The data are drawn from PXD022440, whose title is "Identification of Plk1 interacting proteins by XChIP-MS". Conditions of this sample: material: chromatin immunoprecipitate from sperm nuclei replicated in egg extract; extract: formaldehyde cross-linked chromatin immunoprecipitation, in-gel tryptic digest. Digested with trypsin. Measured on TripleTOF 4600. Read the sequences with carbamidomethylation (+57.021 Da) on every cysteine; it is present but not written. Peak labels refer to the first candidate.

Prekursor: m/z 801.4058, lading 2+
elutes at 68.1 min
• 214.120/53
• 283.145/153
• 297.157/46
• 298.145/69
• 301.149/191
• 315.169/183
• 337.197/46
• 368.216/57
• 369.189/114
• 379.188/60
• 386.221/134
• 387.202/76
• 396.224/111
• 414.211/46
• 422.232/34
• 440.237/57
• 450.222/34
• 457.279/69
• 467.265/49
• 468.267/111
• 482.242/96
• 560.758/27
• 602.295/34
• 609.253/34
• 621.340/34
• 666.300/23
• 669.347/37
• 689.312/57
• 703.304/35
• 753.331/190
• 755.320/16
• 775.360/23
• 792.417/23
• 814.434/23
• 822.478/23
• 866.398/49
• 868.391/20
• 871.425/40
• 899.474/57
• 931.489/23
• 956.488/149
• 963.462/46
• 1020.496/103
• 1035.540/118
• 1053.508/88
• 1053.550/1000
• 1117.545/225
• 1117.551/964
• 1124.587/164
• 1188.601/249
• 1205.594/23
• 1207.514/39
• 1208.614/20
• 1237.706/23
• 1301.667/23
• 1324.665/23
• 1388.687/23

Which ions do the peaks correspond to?
214.120 -> b2; 283.145 -> b3-H2O; 297.157 -> int. NSL-H2O; 301.149 -> b3; 315.169 -> int. NSL; 396.224 -> b4-H2O; 467.265 -> b5-H2O; 482.242 -> y9++; 602.295 -> y6-CH4SO; 621.340 -> b7-H2O; 666.300 -> y6; 753.331 -> y7; 792.417 -> precursor-H2O++; 866.398 -> y8; 956.488 -> y10-CH4SO; 963.462 -> y9; 1020.496 -> y10; 1117.545 -> y11; 1124.587 -> y12-CH4SO; 1188.601 -> y12; 1205.594 -> b13-H2O; 1301.667 -> y13; 1388.687 -> y14

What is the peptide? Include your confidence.
VNSLAPGPISGTEGM(ox)R
ID confidence: 0.99